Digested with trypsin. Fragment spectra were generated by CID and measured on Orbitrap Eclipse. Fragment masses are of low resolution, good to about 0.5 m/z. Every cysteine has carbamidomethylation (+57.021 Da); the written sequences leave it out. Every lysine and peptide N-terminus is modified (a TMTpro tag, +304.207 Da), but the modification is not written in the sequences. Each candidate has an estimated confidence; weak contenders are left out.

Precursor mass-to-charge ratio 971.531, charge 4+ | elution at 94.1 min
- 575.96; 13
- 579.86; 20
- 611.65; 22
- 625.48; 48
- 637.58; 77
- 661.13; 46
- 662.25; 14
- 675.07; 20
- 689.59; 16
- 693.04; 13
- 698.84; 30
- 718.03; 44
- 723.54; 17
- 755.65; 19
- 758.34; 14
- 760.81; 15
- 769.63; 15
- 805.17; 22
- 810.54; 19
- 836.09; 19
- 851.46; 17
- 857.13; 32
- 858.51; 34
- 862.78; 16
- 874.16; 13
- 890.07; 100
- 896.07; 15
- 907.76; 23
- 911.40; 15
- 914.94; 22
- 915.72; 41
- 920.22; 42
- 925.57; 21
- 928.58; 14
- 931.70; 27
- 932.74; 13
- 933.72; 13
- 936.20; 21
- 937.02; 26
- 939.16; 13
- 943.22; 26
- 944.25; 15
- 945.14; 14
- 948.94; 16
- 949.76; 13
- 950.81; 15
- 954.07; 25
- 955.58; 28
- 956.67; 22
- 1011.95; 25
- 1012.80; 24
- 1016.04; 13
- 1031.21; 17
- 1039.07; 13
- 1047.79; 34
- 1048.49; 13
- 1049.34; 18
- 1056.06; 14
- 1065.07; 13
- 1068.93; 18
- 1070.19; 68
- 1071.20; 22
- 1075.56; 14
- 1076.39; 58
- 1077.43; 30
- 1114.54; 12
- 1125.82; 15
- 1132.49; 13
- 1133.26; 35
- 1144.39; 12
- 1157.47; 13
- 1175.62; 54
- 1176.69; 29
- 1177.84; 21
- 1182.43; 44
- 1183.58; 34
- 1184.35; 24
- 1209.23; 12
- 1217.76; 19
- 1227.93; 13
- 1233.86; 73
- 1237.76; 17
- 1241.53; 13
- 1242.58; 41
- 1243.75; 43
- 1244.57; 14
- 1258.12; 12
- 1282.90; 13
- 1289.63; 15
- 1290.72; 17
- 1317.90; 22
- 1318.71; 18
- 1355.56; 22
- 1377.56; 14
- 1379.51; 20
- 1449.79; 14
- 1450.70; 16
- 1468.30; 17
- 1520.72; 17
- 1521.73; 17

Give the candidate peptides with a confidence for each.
{"KLVNSVAGCADDALAGLVACNPNLQLLQGHR": "almost certain, 99%"}

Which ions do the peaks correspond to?
ion	m/z
b16++	1076.39
y10+	1175.62
b6++	625.48
b7++	661.13
b18++	1182.43
b12++	920.22
b15++	1047.79
y10+ 13C	1176.69
b13++	955.58
b10++	805.17
y25++	1317.90
b19++	1217.76
y6+	723.54
y13+	1520.72
y7+	851.46
y13+ 13C	1521.73
b8++	689.59
b9++	769.63
y11+	1289.63
y12+	1449.79
b5++	575.96

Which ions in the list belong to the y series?
y6, y7, y10, y11, y12, y13 and y25.

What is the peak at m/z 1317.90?
m/z 1317.90 is identified as y25++, representing the last 25 residues (AGCADDALAGLVACNPNLQLLQGHR), charge 2+.

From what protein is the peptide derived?
Triokinase/FMN cyclase (TKFC, Q3LXA3), residues 5 to 35.

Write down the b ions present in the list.
b5, b6, b7, b8, b9, b10, b12, b13, b15, b16, b18 and b19.